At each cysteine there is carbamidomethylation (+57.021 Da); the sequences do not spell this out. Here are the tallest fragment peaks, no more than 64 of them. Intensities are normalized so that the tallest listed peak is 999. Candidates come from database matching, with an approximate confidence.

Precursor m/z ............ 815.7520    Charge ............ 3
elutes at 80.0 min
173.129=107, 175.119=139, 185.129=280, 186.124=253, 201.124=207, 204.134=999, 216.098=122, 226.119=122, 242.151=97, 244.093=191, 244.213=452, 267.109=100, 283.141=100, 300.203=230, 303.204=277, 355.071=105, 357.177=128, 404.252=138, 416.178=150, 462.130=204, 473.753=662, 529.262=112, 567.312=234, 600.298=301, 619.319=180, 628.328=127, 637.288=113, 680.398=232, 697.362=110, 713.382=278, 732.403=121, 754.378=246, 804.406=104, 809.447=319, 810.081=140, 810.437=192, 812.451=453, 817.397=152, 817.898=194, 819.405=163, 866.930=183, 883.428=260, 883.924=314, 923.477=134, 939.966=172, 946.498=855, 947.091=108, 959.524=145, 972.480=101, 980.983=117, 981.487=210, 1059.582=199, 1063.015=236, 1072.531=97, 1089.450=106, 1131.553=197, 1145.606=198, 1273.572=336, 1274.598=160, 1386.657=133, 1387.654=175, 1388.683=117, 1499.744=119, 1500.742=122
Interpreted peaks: 173.129 [int TV-CO] | 185.129 [b(2)] | 186.124 [y(2)-H2O] | 201.124 [int TV] | 204.134 [y(2)] | 242.151 [b(3)] | 267.109 [int HE] | 303.204 [y(3)] | 357.177 [b(4)] | 404.252 [y(4)] | 416.178 [int GDKD] | 462.130 [int CADD] | 473.753 [y(8)^2] | 567.312 [y(5)] | 600.298 [b(6)] | 637.288 [b(12)^2] | 680.398 [y(6)] | 713.382 [b(7)] | 754.378 [y(20)^3] | 809.447 [y(7)] | 810.081 [precursor-NH3^3] | 812.451 [b(8)] | 817.397 [y(14)^2] | 817.898 [y(14)^2 isotope] | 866.930 [y(15)^2] | 883.428 [b(16)^2] | 883.924 [b(16)^2 isotope] | 923.477 [y(16)^2] | 939.966 [b(17)^2] | 946.498 [y(8)] | 972.480 [b(9)] | 980.983 [y(17)^2] | 981.487 [y(17)^2 isotope] | 1059.582 [y(9)] | 1063.015 [b(19)-H2O^2] | 1273.572 [b(12)] | 1386.657 [b(13)] | 1387.654 [b(13) isotope] | 1499.744 [b(14)] | 1500.742 [b(14) isotope]
Assignment: ALGDKDIVCADDLIHEIYTVGK
How sure: 0.99
Mods: only the fixed ones
Monoisotopic mass: 2444.2257 Da
Precursor error: +3.5 ppm
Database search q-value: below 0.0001
Source protein: 60S ribosomal protein L7, putative (EHI_025830, C4M938)
Location: 160-181
Protein's organism: Entamoeba histolytica
Measured neutral mass: 2444.234 Da
Probable second peptide in the scan: NENEWNLLSQWAK, 2+, precursor 816.40. Ions: 244.093 [b(2)] | 619.319 [y(5)] | 732.403 [y(6)] | 959.524 [y(8)] | 1145.606 [y(9)]

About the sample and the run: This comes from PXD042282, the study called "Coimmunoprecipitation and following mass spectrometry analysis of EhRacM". Biological source: Entamoeba histolytica HM-1:IMSS. Digestion: trypsin. Recorded on Orbitrap Fusion Lumos.